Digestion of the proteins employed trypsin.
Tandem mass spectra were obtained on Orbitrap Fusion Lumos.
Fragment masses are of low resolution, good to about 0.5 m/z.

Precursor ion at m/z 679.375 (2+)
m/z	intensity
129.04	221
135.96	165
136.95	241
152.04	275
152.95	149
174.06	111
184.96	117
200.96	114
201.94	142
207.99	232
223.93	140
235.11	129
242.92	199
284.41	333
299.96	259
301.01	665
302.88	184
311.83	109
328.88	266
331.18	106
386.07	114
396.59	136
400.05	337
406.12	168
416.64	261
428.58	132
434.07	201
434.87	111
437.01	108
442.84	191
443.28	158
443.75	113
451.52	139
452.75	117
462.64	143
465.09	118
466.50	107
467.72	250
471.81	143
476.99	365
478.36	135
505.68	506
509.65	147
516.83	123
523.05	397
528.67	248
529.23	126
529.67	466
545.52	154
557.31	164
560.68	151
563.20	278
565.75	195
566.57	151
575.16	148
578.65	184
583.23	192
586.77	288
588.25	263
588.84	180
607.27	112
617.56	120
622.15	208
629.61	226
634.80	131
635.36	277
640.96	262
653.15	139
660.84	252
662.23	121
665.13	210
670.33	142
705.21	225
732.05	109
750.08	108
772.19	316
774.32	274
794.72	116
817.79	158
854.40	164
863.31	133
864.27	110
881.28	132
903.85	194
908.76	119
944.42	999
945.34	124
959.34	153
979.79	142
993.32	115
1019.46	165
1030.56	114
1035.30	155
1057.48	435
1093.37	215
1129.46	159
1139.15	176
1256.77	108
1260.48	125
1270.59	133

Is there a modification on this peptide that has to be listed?
No modification to report.

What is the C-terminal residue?
It is arginine (R).

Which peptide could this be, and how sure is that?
{"SNVIENLGKLDR": "95%"}

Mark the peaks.
174.06 [a2], 184.96 [b2-NH3], 201.94 [b2], 301.01 [b3], 386.07 [a4 or y3-NH3], 529.67 [y9++], 588.25 [y5], 670.33 [parent-H2O++], 944.42 [y8], 945.34 [y8 M+1], 1057.48 [y9], 1270.59 [y11]

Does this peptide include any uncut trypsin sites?
1 altogether: after K9.